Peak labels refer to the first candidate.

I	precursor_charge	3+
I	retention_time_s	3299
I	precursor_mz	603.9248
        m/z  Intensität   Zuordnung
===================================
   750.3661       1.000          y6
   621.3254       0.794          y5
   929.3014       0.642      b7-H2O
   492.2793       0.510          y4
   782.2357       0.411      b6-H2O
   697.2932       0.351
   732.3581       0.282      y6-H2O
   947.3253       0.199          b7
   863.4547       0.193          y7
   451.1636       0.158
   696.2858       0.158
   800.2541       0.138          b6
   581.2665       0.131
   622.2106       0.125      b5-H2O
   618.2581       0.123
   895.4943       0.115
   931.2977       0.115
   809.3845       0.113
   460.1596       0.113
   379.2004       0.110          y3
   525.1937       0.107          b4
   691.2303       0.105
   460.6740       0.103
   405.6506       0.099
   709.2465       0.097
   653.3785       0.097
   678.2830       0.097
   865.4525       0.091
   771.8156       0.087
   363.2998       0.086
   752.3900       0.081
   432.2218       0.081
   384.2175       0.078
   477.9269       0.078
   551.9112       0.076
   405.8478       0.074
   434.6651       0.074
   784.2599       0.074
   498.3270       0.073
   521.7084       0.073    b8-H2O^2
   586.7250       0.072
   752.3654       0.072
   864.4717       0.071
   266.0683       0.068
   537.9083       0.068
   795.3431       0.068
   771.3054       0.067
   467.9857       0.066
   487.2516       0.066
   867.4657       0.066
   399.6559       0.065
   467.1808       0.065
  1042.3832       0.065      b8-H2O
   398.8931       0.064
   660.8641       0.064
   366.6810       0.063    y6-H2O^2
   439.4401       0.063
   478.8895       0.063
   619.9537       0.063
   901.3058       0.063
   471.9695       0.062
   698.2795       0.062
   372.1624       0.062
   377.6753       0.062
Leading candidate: EEEHDC[Carbamidomethyl]FLEEIMTK, firm, 99%
Chemical formula: C76H116N18O29S2
Theoretical neutral mass: 1808.7597 Da
Intensity explained: 52%
Backbone bonds with an ion: 7 of 13
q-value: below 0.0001
From protein: Inosine-5'-monophosphate dehydrogenase 2 (IMPDH2, P12268)
Protein positions: 168-181
Organism: Homo sapiens
Order taken from the database: E1-H4, D5-C6, M12-K14

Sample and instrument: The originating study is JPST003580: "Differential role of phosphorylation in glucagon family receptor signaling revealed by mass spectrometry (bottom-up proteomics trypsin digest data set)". In terms of species, the sample is from Homo sapiens. The sample: strain: FreeStyle 293-F; material: cells; treatment: vehicle (DMSO); time: 10 min. Digestion protease: trypsin.